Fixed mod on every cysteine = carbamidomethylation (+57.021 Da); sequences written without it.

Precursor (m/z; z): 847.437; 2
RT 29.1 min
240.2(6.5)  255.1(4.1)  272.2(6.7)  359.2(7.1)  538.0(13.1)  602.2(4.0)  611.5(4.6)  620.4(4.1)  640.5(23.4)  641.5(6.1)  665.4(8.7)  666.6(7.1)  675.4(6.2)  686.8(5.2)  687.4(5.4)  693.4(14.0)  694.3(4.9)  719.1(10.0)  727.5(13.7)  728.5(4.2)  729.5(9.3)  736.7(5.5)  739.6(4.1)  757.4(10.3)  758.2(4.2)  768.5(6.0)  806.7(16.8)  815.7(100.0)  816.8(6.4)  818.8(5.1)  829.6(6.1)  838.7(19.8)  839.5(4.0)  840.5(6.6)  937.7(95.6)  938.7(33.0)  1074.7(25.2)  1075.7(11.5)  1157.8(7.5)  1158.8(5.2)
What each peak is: 272.2 = y2 +PR | 359.2 = y3 +S | 640.5 = y6 +PAL | 727.5 = y7 +S | 840.5 = y8 +L | 937.7 = y9 +P | 1074.7 = y10 +H | 538.0 = y10++ | 611.5 = y11++ +M[+15.9949] | 675.4 = y12++ +Q | 719.1 = y13++ +S | 768.5 = y14++ +V | 620.4 = b6 | 757.4 = b7 +H | 255.1 = y2-NH3 | 240.2 = b3-H2O | 729.5 = a7 | 838.7 = prec-H2O++ | 641.5 = y6 M+1 | 728.5 = y7 M+1 | 758.2 = b7 M+1 | 938.7 = y9 M+1 | 1075.7 = y10 M+1
Interpretation: GTVSQM[+15.9949]HPLSPALSPR
Certainty: 0.99
Not ruled out: none in contention
Modified residues: oxidation on M6
Molecular formula: C72H120N22O23S
Calculated mass: 1692.8617 Da
Bonds covered: 11 of 15
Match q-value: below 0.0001
Protein: Uncharacterized protein (TGME49_226990, S8EXS4)
Residues whose order the peaks leave open: G1-T2, P11-L13, P15-R16

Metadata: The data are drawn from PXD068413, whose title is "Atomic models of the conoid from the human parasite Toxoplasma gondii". Organism(s): Toxoplasma gondii. Peptides were generated by digestion with trypsin. Spectra were acquired on Orbitrap Eclipse. Fragment tolerance: 0.5 m/z.